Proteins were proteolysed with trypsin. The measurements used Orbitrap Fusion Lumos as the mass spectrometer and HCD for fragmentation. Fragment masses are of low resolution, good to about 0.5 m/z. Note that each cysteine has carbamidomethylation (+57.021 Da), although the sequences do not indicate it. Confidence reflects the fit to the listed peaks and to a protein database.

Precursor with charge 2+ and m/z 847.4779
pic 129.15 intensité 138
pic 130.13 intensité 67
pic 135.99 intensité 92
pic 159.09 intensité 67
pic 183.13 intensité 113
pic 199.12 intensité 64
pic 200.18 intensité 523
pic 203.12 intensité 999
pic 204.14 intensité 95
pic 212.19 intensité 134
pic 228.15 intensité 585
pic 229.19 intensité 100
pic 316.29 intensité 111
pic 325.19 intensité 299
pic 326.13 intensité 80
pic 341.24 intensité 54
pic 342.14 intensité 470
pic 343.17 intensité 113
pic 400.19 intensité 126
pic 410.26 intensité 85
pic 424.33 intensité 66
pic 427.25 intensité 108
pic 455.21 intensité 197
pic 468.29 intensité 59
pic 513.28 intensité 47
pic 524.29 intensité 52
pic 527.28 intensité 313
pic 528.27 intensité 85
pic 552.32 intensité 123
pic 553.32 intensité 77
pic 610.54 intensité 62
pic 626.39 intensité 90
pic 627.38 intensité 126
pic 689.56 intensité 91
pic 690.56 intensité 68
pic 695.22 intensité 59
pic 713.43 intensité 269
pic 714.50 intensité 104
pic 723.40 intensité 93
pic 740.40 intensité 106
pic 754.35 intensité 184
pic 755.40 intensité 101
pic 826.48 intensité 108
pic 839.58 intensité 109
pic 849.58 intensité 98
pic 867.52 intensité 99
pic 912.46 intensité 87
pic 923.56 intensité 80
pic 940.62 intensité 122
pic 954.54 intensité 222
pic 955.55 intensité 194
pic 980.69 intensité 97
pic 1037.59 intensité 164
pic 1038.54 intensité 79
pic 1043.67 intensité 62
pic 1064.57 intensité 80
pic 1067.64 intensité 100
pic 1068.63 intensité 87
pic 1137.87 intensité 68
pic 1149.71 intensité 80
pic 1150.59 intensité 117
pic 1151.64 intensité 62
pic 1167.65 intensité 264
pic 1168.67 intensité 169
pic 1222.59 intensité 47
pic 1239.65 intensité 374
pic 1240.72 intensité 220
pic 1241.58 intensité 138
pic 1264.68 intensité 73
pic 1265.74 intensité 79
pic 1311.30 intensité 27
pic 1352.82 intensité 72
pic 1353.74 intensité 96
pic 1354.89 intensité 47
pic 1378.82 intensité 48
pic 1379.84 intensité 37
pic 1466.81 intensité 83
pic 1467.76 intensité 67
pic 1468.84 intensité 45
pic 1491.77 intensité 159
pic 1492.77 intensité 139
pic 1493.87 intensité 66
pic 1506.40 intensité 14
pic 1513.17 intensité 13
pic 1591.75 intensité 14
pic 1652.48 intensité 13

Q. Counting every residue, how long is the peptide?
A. A total of 16 residues.

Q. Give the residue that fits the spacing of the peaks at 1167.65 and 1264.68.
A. Between the peaks lies a gap of 97.03, matching proline (P), for which the residue mass is 97.05.

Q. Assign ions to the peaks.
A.
200.18	a2
203.12	y2
228.15	b2
316.29	y3
325.19	b3-17
342.14	b3
427.25	a4
455.21	b4
527.28	y5
528.27	y5+i
626.39	y6
627.38	b6
723.40	b7-17
740.40	b7
754.35	y7
755.40	y7+i
849.58	y8-18
867.52	y8
912.46	a9
923.56	b9-17
940.62	b9
954.54	y9
1067.64	y10
1068.63	b10
1149.71	b11-18
1150.59	b11-17
1151.64	b11-17+i
1167.65	b11
1168.67	b11+i
1222.59	y12-17
1239.65	y12
1240.72	y12+i
1264.68	b12
1352.82	y13
1378.82	b13
1379.84	b13+i
1466.81	y14
1467.76	y14+i
1491.77	b14
1492.77	b14+i

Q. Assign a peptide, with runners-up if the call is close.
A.
#1 NINIGDISIKVPNLPS (prob. 99%)

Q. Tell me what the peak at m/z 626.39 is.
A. m/z 626.39 is y6: the last 6 residues (VPNLPS), charge 1+.